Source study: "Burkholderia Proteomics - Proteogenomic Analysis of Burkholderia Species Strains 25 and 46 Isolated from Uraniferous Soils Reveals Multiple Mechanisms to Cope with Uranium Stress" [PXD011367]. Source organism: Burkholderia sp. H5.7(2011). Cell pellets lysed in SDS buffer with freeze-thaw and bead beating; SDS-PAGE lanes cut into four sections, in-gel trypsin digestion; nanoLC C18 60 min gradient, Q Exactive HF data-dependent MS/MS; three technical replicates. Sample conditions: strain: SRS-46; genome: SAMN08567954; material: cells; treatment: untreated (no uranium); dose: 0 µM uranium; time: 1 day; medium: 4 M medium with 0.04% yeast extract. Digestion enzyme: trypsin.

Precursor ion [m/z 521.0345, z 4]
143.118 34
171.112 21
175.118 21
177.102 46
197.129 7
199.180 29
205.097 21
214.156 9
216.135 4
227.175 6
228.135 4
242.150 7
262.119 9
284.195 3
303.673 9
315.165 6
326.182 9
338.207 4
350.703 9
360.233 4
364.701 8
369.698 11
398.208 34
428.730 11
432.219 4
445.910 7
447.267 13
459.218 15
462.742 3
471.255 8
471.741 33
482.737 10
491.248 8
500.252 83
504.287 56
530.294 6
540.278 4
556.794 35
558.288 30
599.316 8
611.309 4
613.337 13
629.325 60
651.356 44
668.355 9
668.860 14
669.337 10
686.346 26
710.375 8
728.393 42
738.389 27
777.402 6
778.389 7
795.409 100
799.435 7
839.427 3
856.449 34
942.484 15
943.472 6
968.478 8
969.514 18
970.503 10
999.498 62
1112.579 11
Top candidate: AVSKGDAVQLIGFGSFGSGKR, probability 0.99
Modified residues: none
Calculated monoisotopic mass: 2080.1065 Da
Explained intensity: 86%
Backbone bonds with an ion: 15 of 20
Neutral mass: 2080.109 Da
Labelled peaks:
143.118 34 a2
171.112 21 b2
175.118 21 y1
177.102 46 internal GF-CO
197.129 7 ?
199.180 29 internal LI-CO
205.097 21 internal GF
214.156 9 internal QL-CO
216.135 4 internal SK
227.175 6 internal LI
228.135 4 internal VQ
242.150 7 internal QL
262.119 9 internal GFG
284.195 3 internal LIG
303.673 9 ?
315.165 6 b7 2+
326.182 9 y6 2+
338.207 4 ?
350.703 9 ?
360.233 4 y3
364.701 8 b8 2+
369.698 11 y7 2+
398.208 34 y8 2+
428.730 11 b9 2+
432.219 4 ?
445.910 7 ?
447.267 13 y4
459.218 15 ?
462.742 3 y9-H2O 2+
471.255 8 ?
471.741 33 y9 2+
482.737 10 ?
491.248 8 y10-H2O 2+
500.252 83 y10 2+
504.287 56 y5
530.294 6 a6
540.278 4 b6-H2O
556.794 35 y11 2+
558.288 30 b6
599.316 8 ?
611.309 4 b7-H2O
613.337 13 y12 2+
629.325 60 b7
651.356 44 y6
668.355 9 y13-H2O 2+
668.860 14 y13-NH3 2+
669.337 10 ?
686.346 26 ?
710.375 8 b8-H2O
728.393 42 b8
738.389 27 y7
777.402 6 y8-H2O
778.389 7 y8-NH3
795.409 100 y8
799.435 7 ?
839.427 3 b9-NH3
856.449 34 b9
942.484 15 y9
943.472 6 ?
968.478 8 ?
969.514 18 ?
970.503 10 ?
999.498 62 y10
1112.579 11 y11